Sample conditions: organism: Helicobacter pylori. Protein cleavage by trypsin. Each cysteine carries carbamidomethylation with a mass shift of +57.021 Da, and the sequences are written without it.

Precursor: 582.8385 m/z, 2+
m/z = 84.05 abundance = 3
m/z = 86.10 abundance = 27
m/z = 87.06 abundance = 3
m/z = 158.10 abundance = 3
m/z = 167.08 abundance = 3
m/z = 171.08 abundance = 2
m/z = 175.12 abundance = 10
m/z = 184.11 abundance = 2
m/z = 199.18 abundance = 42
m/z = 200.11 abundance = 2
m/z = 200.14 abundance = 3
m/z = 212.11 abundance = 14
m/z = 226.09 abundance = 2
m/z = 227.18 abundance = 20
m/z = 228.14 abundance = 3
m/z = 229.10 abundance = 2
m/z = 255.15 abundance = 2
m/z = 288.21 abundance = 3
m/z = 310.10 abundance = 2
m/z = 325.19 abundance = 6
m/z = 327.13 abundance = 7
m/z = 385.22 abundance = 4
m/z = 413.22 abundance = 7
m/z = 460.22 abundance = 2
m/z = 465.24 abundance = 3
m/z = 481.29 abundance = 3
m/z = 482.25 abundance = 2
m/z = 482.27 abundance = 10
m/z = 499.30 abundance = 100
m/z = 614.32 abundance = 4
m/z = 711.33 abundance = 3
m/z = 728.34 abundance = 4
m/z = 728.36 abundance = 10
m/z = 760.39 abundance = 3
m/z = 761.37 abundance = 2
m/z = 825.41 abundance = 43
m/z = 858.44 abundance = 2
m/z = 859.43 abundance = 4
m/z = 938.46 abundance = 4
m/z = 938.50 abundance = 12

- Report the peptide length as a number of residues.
  It has 10 residues.

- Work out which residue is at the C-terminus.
  That is arginine (R).

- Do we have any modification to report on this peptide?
  No.

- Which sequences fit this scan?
  IILPNDPNLR (very high, 99%)

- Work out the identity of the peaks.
  499.30 y4 | 825.41 y7 | 199.18 a2 | 227.18 b2 | 212.11 int. PN | 938.50 y8 | 482.27 y4-NH3 | 175.12 y1 | 728.36 y6 | 327.13 int. PND | 413.22 y7^2 | 325.19 int. LPN | 614.32 y5 | 385.22 y3-NH3 | 711.33 y6-NH3 | 288.21 y2 | 158.10 y1-NH3 | 481.29 y4-H2O